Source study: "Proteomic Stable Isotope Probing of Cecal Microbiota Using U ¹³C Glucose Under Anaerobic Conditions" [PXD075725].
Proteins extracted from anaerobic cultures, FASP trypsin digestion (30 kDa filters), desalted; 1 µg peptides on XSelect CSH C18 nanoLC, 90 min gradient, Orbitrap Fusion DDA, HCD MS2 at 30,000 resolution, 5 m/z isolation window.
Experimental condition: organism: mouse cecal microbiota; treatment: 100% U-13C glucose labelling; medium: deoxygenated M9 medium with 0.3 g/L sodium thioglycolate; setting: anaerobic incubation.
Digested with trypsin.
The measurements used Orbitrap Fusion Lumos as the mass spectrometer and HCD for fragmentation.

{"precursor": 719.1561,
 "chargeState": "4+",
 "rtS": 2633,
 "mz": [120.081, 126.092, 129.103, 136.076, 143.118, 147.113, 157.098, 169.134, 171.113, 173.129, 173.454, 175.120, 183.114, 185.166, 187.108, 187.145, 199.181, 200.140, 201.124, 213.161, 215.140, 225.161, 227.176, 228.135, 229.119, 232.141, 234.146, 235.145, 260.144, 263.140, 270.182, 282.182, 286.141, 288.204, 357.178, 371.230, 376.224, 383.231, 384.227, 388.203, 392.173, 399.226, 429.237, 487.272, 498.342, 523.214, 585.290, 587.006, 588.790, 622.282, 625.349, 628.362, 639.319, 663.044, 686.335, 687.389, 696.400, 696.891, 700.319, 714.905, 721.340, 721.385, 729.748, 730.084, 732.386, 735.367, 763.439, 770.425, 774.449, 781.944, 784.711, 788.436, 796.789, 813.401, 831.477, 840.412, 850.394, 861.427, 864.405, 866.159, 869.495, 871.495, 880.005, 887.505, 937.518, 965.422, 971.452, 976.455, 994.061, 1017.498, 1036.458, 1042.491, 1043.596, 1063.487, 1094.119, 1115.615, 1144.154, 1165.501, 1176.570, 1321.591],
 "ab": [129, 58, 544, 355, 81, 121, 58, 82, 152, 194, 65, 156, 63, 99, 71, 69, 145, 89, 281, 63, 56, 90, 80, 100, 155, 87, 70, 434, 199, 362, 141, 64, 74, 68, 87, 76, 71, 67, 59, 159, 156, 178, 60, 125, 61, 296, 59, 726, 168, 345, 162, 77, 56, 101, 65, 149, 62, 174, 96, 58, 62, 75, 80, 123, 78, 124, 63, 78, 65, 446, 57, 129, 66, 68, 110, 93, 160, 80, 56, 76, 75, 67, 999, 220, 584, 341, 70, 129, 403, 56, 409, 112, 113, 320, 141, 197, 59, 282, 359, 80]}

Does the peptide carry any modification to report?
Nope.

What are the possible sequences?
MKQVTVTVIDPVGLHARPATVAVNAASK, probability 99%

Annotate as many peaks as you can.
y1 at 147.113, y2 at 234.146, y4 at 376.224, y13^2 at 628.362, y14^2 at 696.891, y16^2 at 781.944, y17^2 at 831.477, y18^2 at 880.005, y18^3 at 587.006, y19^2 at 937.518, y19^3 at 625.349, y20^2 at 994.061, y20^3 at 663.044, y21^2 at 1043.596, y22^2 at 1094.119, y22^3 at 729.748, b2 at 260.144, b3 at 388.203, b4 at 487.272, b6 at 687.389, b7 at 788.436, b8 at 887.505, b10 at 1115.615, y1-H2O at 129.103, y18-NH3^2 at 871.495, b7-H2O at 770.425, b8-H2O at 869.495, parent-NH3^4 at 714.905, internal VGL at 270.182, internal TVAV at 371.230, internal VAVN at 384.227, internal TVID at 429.237, y22^3 iso1 at 730.084

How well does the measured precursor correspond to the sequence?
Since the calculated m/z is 719.1562, the error works out to -0.1 ppm.

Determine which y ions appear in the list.
y1, y2, y4, y13, y14, y16, y17, y18, y19, y20, y21 and y22.

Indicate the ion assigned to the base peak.
Peak m/z 880.005 -> y18^2: the last 18 residues (PVGLHARPATVAVNAASK), charge 2+.

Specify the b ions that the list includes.
b2, b3, b4, b6, b7, b8 and b10.